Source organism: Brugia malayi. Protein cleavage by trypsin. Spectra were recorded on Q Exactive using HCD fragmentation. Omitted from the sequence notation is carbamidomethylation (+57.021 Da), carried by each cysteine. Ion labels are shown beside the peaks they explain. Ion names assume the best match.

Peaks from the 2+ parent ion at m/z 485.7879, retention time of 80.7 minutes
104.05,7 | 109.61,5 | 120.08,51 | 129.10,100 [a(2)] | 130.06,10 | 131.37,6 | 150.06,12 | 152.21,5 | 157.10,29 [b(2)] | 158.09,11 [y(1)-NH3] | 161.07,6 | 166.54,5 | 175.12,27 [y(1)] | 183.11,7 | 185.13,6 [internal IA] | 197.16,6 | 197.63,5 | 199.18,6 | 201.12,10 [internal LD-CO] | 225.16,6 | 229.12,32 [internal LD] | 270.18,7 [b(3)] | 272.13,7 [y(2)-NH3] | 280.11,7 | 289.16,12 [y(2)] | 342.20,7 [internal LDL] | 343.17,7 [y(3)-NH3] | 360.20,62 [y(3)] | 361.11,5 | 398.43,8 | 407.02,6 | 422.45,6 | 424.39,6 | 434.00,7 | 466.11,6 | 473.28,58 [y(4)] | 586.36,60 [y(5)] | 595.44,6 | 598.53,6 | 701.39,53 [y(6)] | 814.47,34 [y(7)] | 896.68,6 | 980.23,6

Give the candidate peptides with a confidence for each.
#1 GVLDLIANR (confident, 99%)

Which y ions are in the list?
y1, y2, y3, y4, y5, y6 and y7.